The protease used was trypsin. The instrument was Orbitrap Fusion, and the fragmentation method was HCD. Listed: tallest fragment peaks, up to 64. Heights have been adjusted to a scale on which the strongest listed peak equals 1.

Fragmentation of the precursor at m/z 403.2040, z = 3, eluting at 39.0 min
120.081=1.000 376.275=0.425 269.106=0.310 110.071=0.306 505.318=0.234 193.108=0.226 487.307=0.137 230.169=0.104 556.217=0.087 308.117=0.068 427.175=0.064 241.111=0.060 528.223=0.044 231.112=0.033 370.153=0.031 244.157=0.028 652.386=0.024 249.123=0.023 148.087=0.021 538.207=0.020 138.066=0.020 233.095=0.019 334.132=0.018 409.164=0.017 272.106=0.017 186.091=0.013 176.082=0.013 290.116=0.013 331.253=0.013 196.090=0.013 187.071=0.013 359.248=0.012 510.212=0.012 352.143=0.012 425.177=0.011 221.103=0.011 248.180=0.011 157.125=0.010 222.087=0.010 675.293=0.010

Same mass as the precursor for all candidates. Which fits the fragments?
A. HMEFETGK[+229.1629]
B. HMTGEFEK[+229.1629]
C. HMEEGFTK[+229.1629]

HMTGEFEK[+229.1629] (B).

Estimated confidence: 0.99
Marked peaks: 110.071 (imm. H) | 120.081 (imm. F) | 187.071 (GE internal) | 230.169 (tag ion) | 233.095 (MT internal) | 241.111 (a2+) | 244.157 (y2-H2O++) | 269.106 (b2+) | 272.106 (MTG-H2O internal) | 290.116 (MTG internal) | 352.143 (b6++) | 359.248 (y1-NH3+) | 370.153 (b3+) | 376.275 (y1+) | 409.164 (b4-H2O+) | 427.175 (b4+) | 487.307 (y2-H2O+) | 505.318 (y2+) | 528.223 (a5+) | 538.207 (b5-H2O+) | 556.217 (b5+) | 652.386 (y3+)